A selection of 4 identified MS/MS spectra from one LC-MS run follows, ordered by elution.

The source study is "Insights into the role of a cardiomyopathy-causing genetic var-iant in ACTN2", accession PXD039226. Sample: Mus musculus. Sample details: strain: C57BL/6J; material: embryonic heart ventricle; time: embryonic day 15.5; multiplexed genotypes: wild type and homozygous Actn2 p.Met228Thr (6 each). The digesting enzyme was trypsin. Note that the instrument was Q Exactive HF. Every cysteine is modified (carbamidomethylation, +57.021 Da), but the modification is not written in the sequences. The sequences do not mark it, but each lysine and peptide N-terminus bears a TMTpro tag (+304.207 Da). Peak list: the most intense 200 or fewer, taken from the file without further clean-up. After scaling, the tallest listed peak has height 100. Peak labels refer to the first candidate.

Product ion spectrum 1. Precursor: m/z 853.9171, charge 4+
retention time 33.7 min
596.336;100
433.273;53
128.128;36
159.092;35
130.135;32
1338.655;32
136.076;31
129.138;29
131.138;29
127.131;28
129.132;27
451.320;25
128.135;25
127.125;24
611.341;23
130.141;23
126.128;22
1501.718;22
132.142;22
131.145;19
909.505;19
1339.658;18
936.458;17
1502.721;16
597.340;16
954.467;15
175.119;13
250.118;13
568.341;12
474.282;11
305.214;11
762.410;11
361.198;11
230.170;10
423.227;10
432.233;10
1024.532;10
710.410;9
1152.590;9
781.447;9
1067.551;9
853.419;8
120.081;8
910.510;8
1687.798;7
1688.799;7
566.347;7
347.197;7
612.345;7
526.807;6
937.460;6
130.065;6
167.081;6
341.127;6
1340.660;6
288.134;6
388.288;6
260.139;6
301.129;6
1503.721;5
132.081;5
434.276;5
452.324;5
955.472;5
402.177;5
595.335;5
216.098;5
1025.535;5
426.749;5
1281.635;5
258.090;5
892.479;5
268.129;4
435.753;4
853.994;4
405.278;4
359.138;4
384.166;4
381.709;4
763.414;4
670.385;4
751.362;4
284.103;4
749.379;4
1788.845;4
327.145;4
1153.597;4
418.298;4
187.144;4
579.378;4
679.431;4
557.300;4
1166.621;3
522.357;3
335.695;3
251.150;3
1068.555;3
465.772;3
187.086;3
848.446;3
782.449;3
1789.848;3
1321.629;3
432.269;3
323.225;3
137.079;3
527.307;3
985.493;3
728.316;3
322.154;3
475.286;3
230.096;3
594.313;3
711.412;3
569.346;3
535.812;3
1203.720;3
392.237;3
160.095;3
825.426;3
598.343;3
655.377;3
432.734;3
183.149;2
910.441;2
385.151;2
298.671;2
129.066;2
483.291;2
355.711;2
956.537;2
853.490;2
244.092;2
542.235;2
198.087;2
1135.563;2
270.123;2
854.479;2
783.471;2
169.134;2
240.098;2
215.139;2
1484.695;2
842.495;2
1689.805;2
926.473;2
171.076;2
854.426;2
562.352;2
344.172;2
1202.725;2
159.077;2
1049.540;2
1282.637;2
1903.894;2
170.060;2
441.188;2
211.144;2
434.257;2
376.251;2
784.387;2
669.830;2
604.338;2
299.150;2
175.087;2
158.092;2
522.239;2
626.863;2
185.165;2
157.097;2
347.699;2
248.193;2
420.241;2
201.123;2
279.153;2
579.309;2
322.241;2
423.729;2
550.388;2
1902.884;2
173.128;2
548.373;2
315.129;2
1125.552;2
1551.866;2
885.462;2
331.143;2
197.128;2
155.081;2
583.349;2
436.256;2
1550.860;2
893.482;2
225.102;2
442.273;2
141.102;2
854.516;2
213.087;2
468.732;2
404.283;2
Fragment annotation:
  175.12 y1 +R
  361.20 y2 +W
  474.28 y3 +L
  611.34 y4 +H
  710.41 y5 +V
  355.71 y5(2+)
  781.45 y6 +A
  909.51 y7 +Q
  1024.53 y8 +D
  1152.59 y9 +Q
  1281.64 y10 +E
  1338.66 y11 +G
  669.83 y11(2+)
  1501.72 y12 +Y
  751.36 y12(2+)
  1687.80 y13 +W
  1788.85 y14 +T
  1902.88 y15 +N
  433.27 b1 +Q
  596.34 b2 +Y
  954.47 b5 +PCT
  1067.55 b6 +L
  1166.62 b7 +V
  158.09 y1-NH3
  344.17 y2-NH3
  594.31 y4-NH3
  347.20 y5-NH3(2+)
  892.48 y7-NH3
  1135.56 y9-NH3
  1321.63 y11-NH3
  1484.70 y12-NH3
  579.31 b2-NH3
  936.46 b5-H2O
  1049.54 b6-H2O
  405.28 a1
  568.34 a2
  926.47 a5
  157.10 int(VG)
  159.08 int(GT)
  187.14 int(TL-CO)
  197.13 int(TL-H2O)
  198.09 int(NT-H2O)
  215.14 int(TL)
  216.10 int(NT)
  230.10 int(PC-CO)
  244.09 int(QD)
  251.15 int(HL)
  258.09 int(PC)
  260.14 int(TW-CO)
  270.12 int(TW-H2O)
  288.13 int(TW)
  301.13 int(WN)
  315.13 int(GEQ)
  341.13 int(PCT-H2O)
  359.14 int(PCT)
  384.17 int(TWN-H2O)
  402.18 int(TWN)
  136.08 Imm-Y
  159.09 Imm-W
  305.21 cleaved tag
  126.13 tag reporter
  127.13 tag reporter
  127.13 tag reporter
  128.13 tag reporter
  128.14 tag reporter
  129.13 tag reporter
  129.14 tag reporter
  130.14 tag reporter
  130.14 tag reporter
  131.14 tag reporter
  131.15 tag reporter
  132.14 tag reporter
  137.08 Imm-Y+i
  160.10 Imm-W+i
  347.70 y5-NH3(2+)+i
  434.28 b1+i
  475.29 y3+i
  569.35 a2+i
  597.34 b2+i
  598.34 b2+2i
  612.35 y4+i
  711.41 y5+i
  782.45 y6+i
  893.48 y7-NH3+i
  910.51 y7+i
  937.46 b5-H2O+i
  955.47 b5+i
  1025.54 y8+i
  1068.56 b6+i
  1153.60 y9+i
  1282.64 y10+i
  1339.66 y11+i
  1340.66 y11+2i
  1502.72 y12+i
  1503.72 y12+2i
  1688.80 y13+i
  1689.81 y13+2i
  1789.85 y14+i
  1903.89 y15+i
Best match: QYPCTLVGTWNTWYGEQDQAVHLWR
Estimated confidence: firm, 99%
Mods: only the fixed ones
Formula: C150[13C]7H223N39[15N]2O43S
Mass error: -0.8 ppm
Source protein: Protein NipSnap homolog 2 (Nipsnap2, O55126)
Taxon: Mus musculus
Order not shown by the fragments: P3-T5, G8-W10

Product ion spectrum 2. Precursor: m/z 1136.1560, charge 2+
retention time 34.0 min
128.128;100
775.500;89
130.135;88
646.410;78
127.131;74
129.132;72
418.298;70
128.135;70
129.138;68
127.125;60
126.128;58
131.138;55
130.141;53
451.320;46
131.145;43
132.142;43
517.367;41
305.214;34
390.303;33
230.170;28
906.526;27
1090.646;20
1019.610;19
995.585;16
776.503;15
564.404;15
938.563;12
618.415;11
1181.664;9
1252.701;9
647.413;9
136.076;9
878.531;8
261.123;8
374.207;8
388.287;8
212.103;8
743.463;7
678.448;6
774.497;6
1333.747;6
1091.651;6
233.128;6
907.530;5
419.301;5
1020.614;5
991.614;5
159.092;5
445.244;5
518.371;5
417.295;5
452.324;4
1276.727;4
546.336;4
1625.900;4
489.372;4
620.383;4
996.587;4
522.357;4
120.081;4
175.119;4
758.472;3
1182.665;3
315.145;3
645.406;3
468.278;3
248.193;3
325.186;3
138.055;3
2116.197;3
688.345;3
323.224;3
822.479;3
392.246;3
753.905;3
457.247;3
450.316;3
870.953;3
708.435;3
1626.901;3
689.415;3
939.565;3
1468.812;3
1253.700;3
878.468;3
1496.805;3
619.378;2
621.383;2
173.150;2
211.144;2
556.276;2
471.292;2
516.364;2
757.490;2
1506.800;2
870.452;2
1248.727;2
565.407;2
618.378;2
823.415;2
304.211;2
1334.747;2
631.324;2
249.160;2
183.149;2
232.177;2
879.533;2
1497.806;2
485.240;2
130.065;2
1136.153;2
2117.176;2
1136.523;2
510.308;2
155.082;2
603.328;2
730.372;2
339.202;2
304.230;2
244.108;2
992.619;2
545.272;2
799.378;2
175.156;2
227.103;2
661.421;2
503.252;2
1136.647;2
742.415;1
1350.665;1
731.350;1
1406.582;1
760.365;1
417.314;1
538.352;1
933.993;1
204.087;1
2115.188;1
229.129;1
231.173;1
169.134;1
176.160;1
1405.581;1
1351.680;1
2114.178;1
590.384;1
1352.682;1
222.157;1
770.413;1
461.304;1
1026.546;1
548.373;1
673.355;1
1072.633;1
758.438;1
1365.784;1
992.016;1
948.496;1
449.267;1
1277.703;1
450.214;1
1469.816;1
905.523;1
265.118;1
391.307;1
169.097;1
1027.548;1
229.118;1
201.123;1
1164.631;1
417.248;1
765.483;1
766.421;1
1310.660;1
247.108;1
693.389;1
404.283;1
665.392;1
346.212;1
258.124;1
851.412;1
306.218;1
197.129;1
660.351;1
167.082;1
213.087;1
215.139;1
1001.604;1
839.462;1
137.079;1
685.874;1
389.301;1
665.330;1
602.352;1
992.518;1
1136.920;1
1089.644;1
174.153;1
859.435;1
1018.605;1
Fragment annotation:
  451.32 y1 +K
  564.40 y2 +L
  678.45 y3 +N
  775.50 y4 +P
  938.56 y5 +Y
  995.59 y6 +G
  1181.66 y7 +W
  1252.70 y8 +A
  1365.78 y9 +I
  1625.90 y11 +PY
  418.30 b1 +I
  517.37 b2 +V
  646.41 b3 +E
  743.46 b4 +P
  906.53 b5 +Y
  1019.61 b6 +I
  1090.65 b7 +A
  1276.73 b8 +W
  1333.75 b9 +G
  1496.81 b10 +Y
  661.42 y3-NH3
  757.49 y4-H2O
  758.47 y4-NH3
  1164.63 y7-NH3
  1001.60 b6-H2O
  1072.63 b7-H2O
  390.30 a1
  489.37 a2
  618.42 a3
  878.53 a5
  991.61 a6
  1248.73 a8
  1468.81 a10
  1136.15 p(2+)
  201.12 int(VE-CO)
  212.10 int(PN)
  227.10 int(EP)
  229.12 int(VE)
  233.13 int(PY-CO)
  244.11 int(WG)
  258.12 int(AW)
  261.12 int(PY)
  315.15 int(AWG)
  325.19 int(PNL)
  374.21 int(PYI)
  445.24 int(PYIA)
  503.25 int(EPYI)
  631.32 int(PYIAW)
  688.35 int(PYIAWG)
  136.08 Imm-Y
  159.09 Imm-W
  305.21 cleaved tag
  126.13 tag reporter
  127.13 tag reporter
  127.13 tag reporter
  128.13 tag reporter
  128.14 tag reporter
  129.13 tag reporter
  129.14 tag reporter
  130.14 tag reporter
  130.14 tag reporter
  131.14 tag reporter
  131.15 tag reporter
  132.14 tag reporter
  137.08 Imm-Y+i
  306.22 cleaved tag+i
  391.31 a1+i
  419.30 b1+i
  452.32 y1+i
  518.37 b2+i
  565.41 y2+i
  647.41 b3+i
  776.50 y4+i
  879.53 a5+i
  907.53 b5+i
  939.57 y5+i
  992.62 a6+i
  996.59 y6+i
  1020.61 b6+i
  1091.65 b7+i
  1136.65 p(2+)+i
  1182.67 y7+i
  1253.70 y8+i
  1334.75 b9+i
  1469.82 a10+i
  1497.81 b10+i
  1626.90 y11+i
Best match: IVEPYIAWGYPNLK
Estimated confidence: firm, 99%
Mods: only the fixed ones
Formula: C98[13C]14H169N19[15N]4O26
Mass error: +0.6 ppm
Source protein: Large ribosomal subunit protein uL30 (Rpl7, P14148)
Taxon: Mus musculus
Order not shown by the fragments: none
Probably co-isolated: SGPFGQIFRPDNFVFGQSGAGNNWAK (3+, m/z 1136.26): b2 449.27, y2 522.36, b4 693.39, y3 708.44, y4 822.48, b6 878.47, b11 1506.80

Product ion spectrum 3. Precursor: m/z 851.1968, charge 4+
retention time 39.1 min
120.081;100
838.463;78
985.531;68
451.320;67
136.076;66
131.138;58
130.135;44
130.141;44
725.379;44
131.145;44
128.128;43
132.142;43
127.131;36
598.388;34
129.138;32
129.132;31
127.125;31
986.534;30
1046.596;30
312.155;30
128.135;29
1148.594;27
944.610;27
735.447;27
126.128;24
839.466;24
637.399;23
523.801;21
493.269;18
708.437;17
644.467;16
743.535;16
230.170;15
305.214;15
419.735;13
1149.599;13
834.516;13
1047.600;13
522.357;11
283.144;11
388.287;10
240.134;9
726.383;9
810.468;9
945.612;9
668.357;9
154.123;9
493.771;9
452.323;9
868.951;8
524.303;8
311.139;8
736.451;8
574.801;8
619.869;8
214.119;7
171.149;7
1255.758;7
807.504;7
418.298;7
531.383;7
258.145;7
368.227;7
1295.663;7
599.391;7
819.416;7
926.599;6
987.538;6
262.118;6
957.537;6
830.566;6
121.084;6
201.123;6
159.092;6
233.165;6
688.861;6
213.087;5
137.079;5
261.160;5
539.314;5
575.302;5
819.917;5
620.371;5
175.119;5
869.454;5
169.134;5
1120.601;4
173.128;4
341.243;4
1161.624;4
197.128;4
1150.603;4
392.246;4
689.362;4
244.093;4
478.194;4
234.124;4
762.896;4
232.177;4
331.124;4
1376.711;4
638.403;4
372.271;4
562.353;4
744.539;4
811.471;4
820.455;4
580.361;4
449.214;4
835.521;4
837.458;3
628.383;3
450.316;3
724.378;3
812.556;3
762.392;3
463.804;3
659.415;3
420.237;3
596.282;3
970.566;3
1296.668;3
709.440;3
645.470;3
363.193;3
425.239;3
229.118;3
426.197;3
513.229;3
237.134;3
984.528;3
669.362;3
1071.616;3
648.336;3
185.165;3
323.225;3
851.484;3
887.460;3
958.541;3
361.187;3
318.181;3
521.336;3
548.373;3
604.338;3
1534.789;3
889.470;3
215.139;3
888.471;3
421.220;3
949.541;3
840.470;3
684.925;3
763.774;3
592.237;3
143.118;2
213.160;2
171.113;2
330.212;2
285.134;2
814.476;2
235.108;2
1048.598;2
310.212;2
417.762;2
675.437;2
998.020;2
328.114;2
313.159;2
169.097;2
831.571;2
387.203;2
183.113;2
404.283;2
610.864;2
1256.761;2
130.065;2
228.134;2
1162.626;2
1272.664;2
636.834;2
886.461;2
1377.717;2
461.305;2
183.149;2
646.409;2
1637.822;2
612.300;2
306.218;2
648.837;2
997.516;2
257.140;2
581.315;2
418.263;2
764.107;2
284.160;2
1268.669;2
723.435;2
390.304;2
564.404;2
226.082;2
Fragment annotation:
  451.32 y1 +K
  598.39 y2 +F
  735.45 y3 +H
  368.23 y3(2+)
  834.52 y4 +V
  417.76 y4(2+)
  949.54 y5 +D
  1046.60 y6 +P
  523.80 y6(2+)
  1161.62 y7 +D
  581.32 y7(2+)
  1376.71 y9 +SQ
  688.86 y9(2+)
  762.39 y10(2+) +F
  1637.82 y11 +N
  819.42 y11(2+)
  868.95 y12(2+) +V
  997.52 y15(2+) +GSI
  392.25 b1 +S
  539.31 b2 +F
  668.36 b3 +E
  725.38 b4 +G
  838.46 b5 +L
  985.53 b6 +F
  1148.59 b7 +Y
  1295.66 b8 +F
  1272.66 y8-NH3
  636.83 y8-NH3(2+)
  820.46 b5-H2O
  1534.79 b11-H2O
  810.47 a5
  957.54 a6
  1120.60 a7
  143.12 int(GL-CO)
  171.11 int(GL)
  173.13 int(SI-CO)
  183.11 int(SI-H2O)
  185.17 int(IV-CO)
  201.12 int(SI)
  213.09 int(DP)
  213.16 int(IV)
  214.12 int(VN)
  233.17 int(LF-CO)
  234.12 int(NF-CO)
  235.11 int(FS)
  237.13 int(VH)
  240.13 int(LGS-H2O)
  244.09 int(QD)
  257.14 int(HF-CO)
  258.15 int(LGS)
  261.16 int(LF)
  262.12 int(NF)
  283.14 int(FY-CO)
  285.13 int(HF)
  311.14 int(FY)
  312.16 int(PDV)
  318.18 int(GLF)
  328.11 int(DPD)
  331.12 int(SQD)
  361.19 int(VNF)
  449.21 int(PDVH)
  478.19 int(FSQD)
  596.28 int(PDVHF)
  120.08 Imm-F
  136.08 Imm-Y
  305.21 cleaved tag
  126.13 tag reporter
  127.13 tag reporter
  127.13 tag reporter
  128.13 tag reporter
  128.14 tag reporter
  129.13 tag reporter
  129.14 tag reporter
  130.14 tag reporter
  130.14 tag reporter
  131.14 tag reporter
  131.15 tag reporter
  132.14 tag reporter
  121.08 Imm-F+i
  137.08 Imm-Y+i
  306.22 cleaved tag+i
  313.16 int(PDV)+i
  418.26 y4(2+)+i
  452.32 y1+i
  524.30 y6(2+)+i
  599.39 y2+i
  669.36 b3+i
  689.36 y9(2+)+i
  726.38 b4+i
  736.45 y3+i
  762.90 y10(2+)+i
  811.47 a5+i
  819.92 y11(2+)+i
  835.52 y4+i
  839.47 b5+i
  840.47 b5+2i
  869.45 y12(2+)+i
  958.54 a6+i
  986.53 b6+i
  987.54 b6+2i
  998.02 y15(2+)+i
  1047.60 y6+i
  1048.60 y6+2i
  1149.60 b7+i
  1150.60 b7+2i
  1162.63 y7+i
  1296.67 b8+i
  1377.72 y9+i
Best match: SFEGLFYFLGSIVNFSQDPDVHFK
Estimated confidence: firm, 99%
Mods: only the fixed ones
Formula: C150[13C]14H235N31[15N]4O43
Mass error: -1.4 ppm
Order not shown by the fragments: G10-I12, S16-Q17
Probably co-isolated: LLIVSNPVDILTYVAWK (3+, m/z 851.52): b2 531.38, y2 637.40, b3 644.47, y3 708.44, b4 743.54, y4 807.50, b5 830.57, b6 944.61, y5 970.57, y6 1071.62, b9 1255.76

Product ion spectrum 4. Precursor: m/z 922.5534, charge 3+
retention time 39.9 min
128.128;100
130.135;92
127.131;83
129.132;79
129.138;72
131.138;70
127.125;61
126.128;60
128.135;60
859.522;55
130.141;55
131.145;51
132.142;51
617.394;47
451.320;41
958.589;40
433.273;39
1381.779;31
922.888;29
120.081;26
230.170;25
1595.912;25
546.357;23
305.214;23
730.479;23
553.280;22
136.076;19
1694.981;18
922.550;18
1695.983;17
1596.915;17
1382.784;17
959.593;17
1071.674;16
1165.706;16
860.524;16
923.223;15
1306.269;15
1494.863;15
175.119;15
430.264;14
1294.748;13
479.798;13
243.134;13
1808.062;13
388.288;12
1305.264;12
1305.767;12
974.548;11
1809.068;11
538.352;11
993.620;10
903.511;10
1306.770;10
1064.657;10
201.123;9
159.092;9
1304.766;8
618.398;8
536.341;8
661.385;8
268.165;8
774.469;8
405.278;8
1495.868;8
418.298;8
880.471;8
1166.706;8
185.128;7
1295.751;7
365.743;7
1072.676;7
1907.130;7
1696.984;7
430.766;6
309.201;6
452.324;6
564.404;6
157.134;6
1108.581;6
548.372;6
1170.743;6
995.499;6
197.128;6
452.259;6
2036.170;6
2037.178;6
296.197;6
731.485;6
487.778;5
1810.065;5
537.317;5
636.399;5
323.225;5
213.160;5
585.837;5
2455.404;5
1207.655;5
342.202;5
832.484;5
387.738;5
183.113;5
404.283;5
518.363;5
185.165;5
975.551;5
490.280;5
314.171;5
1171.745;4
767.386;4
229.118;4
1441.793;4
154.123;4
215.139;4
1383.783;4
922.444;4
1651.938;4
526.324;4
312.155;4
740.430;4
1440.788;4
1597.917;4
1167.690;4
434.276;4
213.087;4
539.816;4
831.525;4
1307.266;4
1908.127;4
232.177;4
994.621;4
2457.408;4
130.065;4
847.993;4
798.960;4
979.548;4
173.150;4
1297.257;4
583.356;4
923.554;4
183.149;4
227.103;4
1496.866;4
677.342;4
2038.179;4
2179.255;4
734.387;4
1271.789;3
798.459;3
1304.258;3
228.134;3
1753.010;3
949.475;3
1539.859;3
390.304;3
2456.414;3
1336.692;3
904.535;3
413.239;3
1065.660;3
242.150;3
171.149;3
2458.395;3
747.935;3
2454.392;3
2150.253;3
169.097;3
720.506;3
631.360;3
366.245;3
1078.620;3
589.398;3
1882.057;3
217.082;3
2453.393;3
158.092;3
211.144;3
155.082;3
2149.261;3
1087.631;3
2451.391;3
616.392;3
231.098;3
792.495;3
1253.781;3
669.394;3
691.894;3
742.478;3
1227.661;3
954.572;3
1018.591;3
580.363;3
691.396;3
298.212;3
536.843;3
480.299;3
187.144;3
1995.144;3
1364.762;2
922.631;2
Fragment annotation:
  451.32 y1 +K
  720.51 y3 +LR
  993.62 y6 +AAM
  1064.66 y7 +A
  1165.71 y8 +T
  583.36 y8(2+)
  1294.75 y9 +E
  1381.78 y10 +S
  691.40 y10(2+)
  1494.86 y11 +L
  747.94 y11(2+)
  1595.91 y12 +T
  798.46 y12(2+)
  1694.98 y13 +V
  847.99 y13(2+)
  1808.06 y14 +I
  904.54 y14(2+)
  1907.13 y15 +V
  2036.17 y16 +E
  1018.59 y16(2+)
  2149.26 y17 +L
  433.27 b1 +Q
  546.36 b2 +L
  617.39 b3 +A
  730.48 b4 +L
  859.52 b5 +E
  958.59 b6 +V
  1071.67 b7 +I
  1170.74 b8 +V
  1271.79 b9 +T
  1364.76 y10-NH3
  1253.78 b9-H2O
  405.28 a1
  518.36 a2
  589.40 a3
  831.53 a5
  922.55 p(3+)
  157.13 int(LA-CO)
  183.11 int(VT-H2O)
  185.13 int(LA)
  185.17 int(VI-CO)
  187.14 int(TL-CO)
  197.13 int(TL-H2O)
  201.12 int(VT)
  213.09 int(ET-H2O)
  213.16 int(VI)
  215.14 int(TL)
  217.08 int(SE)
  229.12 int(EV)
  231.10 int(ET)
  243.13 int(LE)
  298.21 int(LAL)
  314.17 int(ALE)
  342.20 int(LEV)
  413.24 int(ALEV)
  305.21 cleaved tag
  126.13 tag reporter
  127.13 tag reporter
  127.13 tag reporter
  128.13 tag reporter
  128.14 tag reporter
  129.13 tag reporter
  129.14 tag reporter
  130.14 tag reporter
  130.14 tag reporter
  131.14 tag reporter
  131.15 tag reporter
  132.14 tag reporter
  434.28 b1+i
  452.32 y1+i
  618.40 b3+i
  691.89 y10(2+)+i
  731.49 b4+i
  798.96 y12(2+)+i
  860.52 b5+i
  922.89 p(3+)+i
  923.22 p(3+)+2i
  923.55 p(3+)+3i
  959.59 b6+i
  994.62 y6+i
  1065.66 y7+i
  1072.68 b7+i
  1166.71 y8+i
  1171.75 b8+i
  1295.75 y9+i
  1382.78 y10+i
  1383.78 y10+2i
  1495.87 y11+i
  1496.87 y11+2i
  1596.92 y12+i
  1597.92 y12+2i
  1695.98 y13+i
  1696.98 y13+2i
  1809.07 y14+i
  1810.07 y14+2i
  1908.13 y15+i
  2037.18 y16+i
  2038.18 y16+2i
  2150.25 y17+i
Best match: QLALEVIVTLSETAAAMLRK
Estimated confidence: firm, 99%
Mods: only the fixed ones
Formula: C111[13C]14H219N27[15N]4O35S
Mass error: +0.1 ppm
Source protein: Importin-5 (Ipo5, Q8BKC5)
Taxon: Mus musculus
Order not shown by the fragments: A15-M17, L18-R19